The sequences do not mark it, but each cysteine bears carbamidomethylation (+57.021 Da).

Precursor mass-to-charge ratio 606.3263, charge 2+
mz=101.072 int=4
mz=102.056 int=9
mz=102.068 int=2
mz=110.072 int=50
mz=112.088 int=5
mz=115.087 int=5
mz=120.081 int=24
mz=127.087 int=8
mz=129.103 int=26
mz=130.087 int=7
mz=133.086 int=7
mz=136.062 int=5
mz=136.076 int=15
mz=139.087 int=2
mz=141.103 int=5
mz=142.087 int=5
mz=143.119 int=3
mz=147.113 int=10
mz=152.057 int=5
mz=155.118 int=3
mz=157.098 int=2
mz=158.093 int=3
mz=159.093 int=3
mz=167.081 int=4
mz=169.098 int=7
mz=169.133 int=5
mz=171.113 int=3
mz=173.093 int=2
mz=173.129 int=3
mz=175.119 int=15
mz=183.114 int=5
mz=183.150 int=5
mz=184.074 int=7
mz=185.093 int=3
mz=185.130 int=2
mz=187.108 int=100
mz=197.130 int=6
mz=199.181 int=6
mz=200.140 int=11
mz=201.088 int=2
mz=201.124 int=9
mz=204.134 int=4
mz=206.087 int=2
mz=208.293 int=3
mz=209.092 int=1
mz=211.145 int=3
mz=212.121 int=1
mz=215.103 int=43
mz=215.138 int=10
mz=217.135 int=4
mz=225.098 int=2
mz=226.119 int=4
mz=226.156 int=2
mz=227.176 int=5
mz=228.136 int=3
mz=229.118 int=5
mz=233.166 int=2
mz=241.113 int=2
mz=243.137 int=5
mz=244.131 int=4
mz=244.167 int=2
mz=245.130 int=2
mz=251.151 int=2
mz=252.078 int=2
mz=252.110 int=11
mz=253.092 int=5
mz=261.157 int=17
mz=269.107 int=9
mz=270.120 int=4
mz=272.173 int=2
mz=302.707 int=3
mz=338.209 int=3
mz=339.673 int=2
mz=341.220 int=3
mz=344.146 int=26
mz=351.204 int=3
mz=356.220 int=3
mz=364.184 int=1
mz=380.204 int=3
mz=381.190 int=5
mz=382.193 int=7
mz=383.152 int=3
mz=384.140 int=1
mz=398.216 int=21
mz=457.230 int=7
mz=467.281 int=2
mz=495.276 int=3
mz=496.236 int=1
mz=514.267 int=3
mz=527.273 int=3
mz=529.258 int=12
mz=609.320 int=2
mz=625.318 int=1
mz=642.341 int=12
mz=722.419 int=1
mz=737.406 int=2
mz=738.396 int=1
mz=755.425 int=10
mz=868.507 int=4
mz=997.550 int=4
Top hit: DVELLLMHNK
Reliability: 0.99
Alternative assignments: n/a
Modifications: none; Chemical formula: C53H90N14O16S; Calculated monoisotopic mass: 1210.6380 Da; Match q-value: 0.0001; From protein: Large ribosomal subunit protein eL32 (crp-63, Q7RXY1); Stretches of unproven order: D1-V2
Peak assignments:
y1	147.113
y2	261.157
y3	398.216
y4	529.258
y5	642.341
y6	755.425
y7	868.507
y8	997.550
b2	215.103
b3	344.146
b4	457.230
y1-H2O	129.103
y1-NH3	130.087
y2-NH3	244.131
y3-H2O	380.204
y3-NH3	381.190
y5-NH3	625.318
y6-NH3	738.396
a2	187.108
int LL-CO	199.181
int VE-CO	201.124
int LL	227.176
int VE	229.118
int MH-CO	241.113
int LM	245.130
int HN	252.110
int MH	269.107
int ELL-H2O	338.209
int ELL	356.220
int LMH	382.193
int MHN	383.152
int LLMH	495.276
int LMHN	496.236
E immonium	102.056
H immonium	110.072

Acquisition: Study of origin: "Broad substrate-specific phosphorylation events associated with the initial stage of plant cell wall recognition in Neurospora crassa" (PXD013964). Sample: Neurospora crassa. Recorded for this sample: strain: FGSC 2489; genotype: wild type; medium: Vogel's salts, pre-grown on 2% sucrose; treatment: cellobiose; dose: 0.5%; time: 2 minute; extract: IMAC phosphopeptide enrichment. Proteins were proteolysed with trypsin. Spectra from Q Exactive.